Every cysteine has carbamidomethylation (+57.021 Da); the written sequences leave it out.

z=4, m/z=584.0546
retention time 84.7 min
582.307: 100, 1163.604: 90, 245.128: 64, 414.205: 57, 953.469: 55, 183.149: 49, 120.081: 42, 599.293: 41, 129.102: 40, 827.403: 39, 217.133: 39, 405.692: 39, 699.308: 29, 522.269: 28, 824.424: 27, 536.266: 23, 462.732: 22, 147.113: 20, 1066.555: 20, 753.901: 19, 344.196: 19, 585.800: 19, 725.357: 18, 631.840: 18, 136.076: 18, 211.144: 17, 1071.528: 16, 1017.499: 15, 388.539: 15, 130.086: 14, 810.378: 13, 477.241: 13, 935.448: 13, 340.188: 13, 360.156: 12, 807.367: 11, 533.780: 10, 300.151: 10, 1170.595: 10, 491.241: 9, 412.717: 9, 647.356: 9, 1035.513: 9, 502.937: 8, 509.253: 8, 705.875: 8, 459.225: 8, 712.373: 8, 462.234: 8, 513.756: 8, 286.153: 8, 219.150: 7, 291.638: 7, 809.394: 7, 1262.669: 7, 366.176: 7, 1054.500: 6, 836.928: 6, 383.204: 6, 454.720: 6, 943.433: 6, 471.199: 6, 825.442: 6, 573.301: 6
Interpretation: KGFEHLDPFVPIEVGRYSDK
Reliability: high
Chemical formula: C108H161N27O31
Precursor mass error: +1.8 ppm
Explained intensity: 85%
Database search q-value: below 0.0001
From protein: Small ribosomal subunit protein mS29 (LOC113496668, A0A7E5VUE2)
Protein positions: 309-328
Taxon: Trichoplusia ni
Observed mass: 2332.189 Da
Residues the ladder does not order: K1-E4, G15-D19
Fragment matches:
ion	m/z
immonium F	120.081
y1-H2O	129.102
y1-NH3	130.086
immonium Y	136.076
y1	147.113
internal-PI-CO	183.149
internal-PI	211.144
internal-PF-CO	217.133
internal-PF	245.128
b5-NH3++	291.638
b5++	300.151
internal-PIE	340.188
internal-PFV	344.196
internal-DPF	360.156
internal-HLD	366.176
y10+++	388.539
b7-NH3++	405.692
y7++	412.717
b7++	414.205
internal-DPFV	459.225
b4	462.234
b8++	462.732
internal-GFEH	471.199
y8++	477.241
y13+++	502.937
y9++	533.780
b9++	536.266
y10-H2O++	573.301
y10++	582.307
b10++	585.800
b5	599.293
y11++	631.840
b6	712.373
y6	725.357
y13++	753.901
b7-H2O	809.394
b7-NH3	810.378
y7	824.424
b7	827.403
y8	953.469
b9-NH3	1054.500
y9	1066.555
b9	1071.528
y10	1163.604
b10	1170.595
y11	1262.669

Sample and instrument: The sample analysed here came from Trichoplusia ni. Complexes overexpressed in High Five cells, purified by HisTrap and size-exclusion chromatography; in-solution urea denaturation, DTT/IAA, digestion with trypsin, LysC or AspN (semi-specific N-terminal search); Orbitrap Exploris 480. Sample conditions: strain: High Five cells; material: purified recombinant human UBR4/KCMF1/CALM1 complex with copurified insect proteins; extract: HisTrap affinity and size-exclusion purification. Digestion protease: trypsin. Peptides were fragmented with HCD and the spectra were recorded on Orbitrap Exploris 480.